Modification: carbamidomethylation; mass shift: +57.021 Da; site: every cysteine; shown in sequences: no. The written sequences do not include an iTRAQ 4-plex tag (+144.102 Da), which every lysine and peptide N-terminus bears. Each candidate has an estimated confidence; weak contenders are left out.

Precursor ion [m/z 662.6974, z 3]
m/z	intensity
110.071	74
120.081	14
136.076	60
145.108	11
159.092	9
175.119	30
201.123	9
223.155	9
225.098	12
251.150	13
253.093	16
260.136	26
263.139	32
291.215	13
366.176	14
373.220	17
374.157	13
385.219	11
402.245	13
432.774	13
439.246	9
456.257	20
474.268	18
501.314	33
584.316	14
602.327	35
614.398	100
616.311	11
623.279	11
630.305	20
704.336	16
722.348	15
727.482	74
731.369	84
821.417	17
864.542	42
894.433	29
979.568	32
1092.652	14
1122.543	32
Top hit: DLTQEYLDHLLVNLR 0.99
Modified residues: only the fixed ones
Mass error: -0.0 ppm
Cleavages seen: 13 of 14
Taxon: Mus musculus
Precursor neutral mass: 1985.070 Da
Order taken from the database: N13-L14
Assignments: 175.119 (y1), 402.245 (y3), 501.314 (y4), 614.398 (y5), 727.482 (y6), 864.542 (y7), 432.774 (y7++), 979.568 (y8), 1092.652 (y9), 260.136 (b1), 373.220 (b2), 474.268 (b3), 602.327 (b4), 731.369 (b5), 894.433 (b6), 1122.543 (b8), 630.305 (b9++), 385.219 (y3-NH3), 456.257 (b3-H2O), 584.316 (b4-H2O), 223.155 (HL-CO internal), 225.098 (DH-CO internal), 251.150 (HL internal), 253.093 (DH internal), 366.176 (LDH internal), 110.071 (imm(H)), 136.076 (imm(Y)), 145.108 (tag ion)

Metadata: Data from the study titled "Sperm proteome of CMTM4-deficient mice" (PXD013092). Material from Mus musculus was analysed. Recorded for this sample: material: sperm; itraq mix: Cmtm4 knockout and wild type. Peptides were produced with trypsin as the protease. Instrument = Q Exactive.